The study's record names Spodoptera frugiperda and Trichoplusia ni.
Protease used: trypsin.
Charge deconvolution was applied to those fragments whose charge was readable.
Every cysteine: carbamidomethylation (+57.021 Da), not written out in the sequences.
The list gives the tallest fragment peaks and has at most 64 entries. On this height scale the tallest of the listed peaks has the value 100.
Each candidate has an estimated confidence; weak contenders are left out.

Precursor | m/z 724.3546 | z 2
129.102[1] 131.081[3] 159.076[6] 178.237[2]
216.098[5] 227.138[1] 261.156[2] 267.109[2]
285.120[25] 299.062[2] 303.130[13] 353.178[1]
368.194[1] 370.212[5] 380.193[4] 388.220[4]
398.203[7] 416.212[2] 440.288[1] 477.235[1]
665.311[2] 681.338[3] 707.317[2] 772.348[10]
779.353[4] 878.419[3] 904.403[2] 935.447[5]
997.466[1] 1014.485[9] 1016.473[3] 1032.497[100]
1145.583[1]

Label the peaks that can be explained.
129.102 is y1-H2O+; 131.081 is a2+; 159.076 is b2+; 216.098 is b3+; 261.156 is y2+; 285.120 is b4-H2O+; 303.130 is b4+; 368.194 is internal-PGVN; 388.220 is a5+; 398.203 is b5-H2O+; 416.212 is b5+; 477.235 is y4+; 665.311 is y6+; 779.353 is y7+; 878.419 is y8+; 935.447 is y9+; 1014.485 is y10-H2O+; 1032.497 is y10+; 1145.583 is y11+

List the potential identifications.
* SAGSIPGVNSTTDNK 99%

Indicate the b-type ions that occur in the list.
b2, b3, b4 and b5.

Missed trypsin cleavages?
No, none.

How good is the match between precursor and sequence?
The deviation from the calculated m/z of 724.3548 is -0.3 ppm.